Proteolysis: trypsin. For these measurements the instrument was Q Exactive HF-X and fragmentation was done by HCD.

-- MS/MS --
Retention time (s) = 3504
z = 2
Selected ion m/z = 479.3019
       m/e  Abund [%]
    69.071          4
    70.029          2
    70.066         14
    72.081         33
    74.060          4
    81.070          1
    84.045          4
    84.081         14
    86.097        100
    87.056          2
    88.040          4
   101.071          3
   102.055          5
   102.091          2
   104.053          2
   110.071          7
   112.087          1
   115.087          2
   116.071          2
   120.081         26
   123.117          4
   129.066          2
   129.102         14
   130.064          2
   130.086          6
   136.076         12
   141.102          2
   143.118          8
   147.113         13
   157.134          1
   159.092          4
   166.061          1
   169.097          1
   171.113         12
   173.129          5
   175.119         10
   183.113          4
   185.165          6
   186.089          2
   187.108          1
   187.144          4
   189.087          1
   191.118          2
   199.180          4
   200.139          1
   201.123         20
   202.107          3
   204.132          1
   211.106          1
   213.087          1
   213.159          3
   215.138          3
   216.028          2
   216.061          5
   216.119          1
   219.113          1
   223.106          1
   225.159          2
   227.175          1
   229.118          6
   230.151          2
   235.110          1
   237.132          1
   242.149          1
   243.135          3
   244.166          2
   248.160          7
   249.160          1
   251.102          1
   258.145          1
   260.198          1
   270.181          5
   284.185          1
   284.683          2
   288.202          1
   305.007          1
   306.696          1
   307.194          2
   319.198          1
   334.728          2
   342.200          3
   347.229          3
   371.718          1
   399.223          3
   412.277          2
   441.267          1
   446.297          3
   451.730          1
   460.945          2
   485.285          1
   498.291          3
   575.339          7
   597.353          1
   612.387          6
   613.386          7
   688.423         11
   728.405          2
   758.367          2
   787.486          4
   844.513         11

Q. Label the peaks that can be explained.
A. y1 147.113, y2 248.160, y3 347.229, y4 446.297, y5 575.339, y6 688.423, y7 787.486, y8 844.513, b2 171.113, b3 270.181, y1-H2O 129.102, y1-NH3 130.086, y2-H2O 230.151, y4-NH3 2+ 215.138, a2 143.118, int. VT-CO 173.129, int. VT-H2O 183.113, int. VI-CO 185.165, int. VT 201.123, int. EV-H2O 211.106, int. VI 213.159, int. EV 229.118, int. IE 243.135, int. VIE 342.200, int. GVIE 399.223, int. VIEV 441.267, V immonium 72.081, T immonium 74.060, E-H2O immonium 84.045, K-NH3 immonium 84.081, L/I immonium 86.097, E immonium 102.055

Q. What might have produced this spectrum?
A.
1) IGVIEVVTK (99%)

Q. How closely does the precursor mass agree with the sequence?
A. We calculate m/z 479.3026, so the error is -1.4 ppm.